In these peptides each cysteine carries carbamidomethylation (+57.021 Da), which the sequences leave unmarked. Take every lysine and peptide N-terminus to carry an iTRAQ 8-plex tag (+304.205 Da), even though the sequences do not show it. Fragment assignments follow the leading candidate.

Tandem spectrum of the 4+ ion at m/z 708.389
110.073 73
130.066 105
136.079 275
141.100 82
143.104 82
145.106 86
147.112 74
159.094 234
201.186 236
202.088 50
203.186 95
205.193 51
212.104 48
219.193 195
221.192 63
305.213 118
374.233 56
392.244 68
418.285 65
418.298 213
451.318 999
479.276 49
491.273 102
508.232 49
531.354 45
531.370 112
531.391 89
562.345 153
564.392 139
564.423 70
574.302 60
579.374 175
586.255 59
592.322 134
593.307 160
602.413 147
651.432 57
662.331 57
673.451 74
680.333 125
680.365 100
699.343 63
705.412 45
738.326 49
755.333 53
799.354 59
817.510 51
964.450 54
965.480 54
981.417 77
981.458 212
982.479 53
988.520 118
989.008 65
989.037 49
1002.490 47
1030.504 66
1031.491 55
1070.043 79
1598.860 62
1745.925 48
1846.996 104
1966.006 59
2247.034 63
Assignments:
451.318 y(1) +K
579.374 y(2) +Q
418.298 b(1) +L
531.391 b(2) +I
602.413 b(3) +A
673.451 b(4) +A
817.510 b(6) +SG
1598.860 b(13)
1745.925 b(14) +F
1846.996 b(15) +T
988.520 b(16)++ +E
1070.043 b(17)++ +Y
562.345 y(2)-NH3
136.079 imm Y
305.213 cleaved tag
Potential peptides:
#1 LIAASGEPGDRVQFTEYIQK [99%]
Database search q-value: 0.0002; Neutral mass: 2829.527 Da

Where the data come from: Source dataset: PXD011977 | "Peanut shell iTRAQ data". The sample was obtained from Arachis hypogaea. Sample conditions: run type: fraction series; material: shell; extract: high-pH reversed-phase peptide fraction; itraq channels: mixed treatment conditions. Proteins were digested with trypsin. What were the spectra measured on? TripleTOF 5600.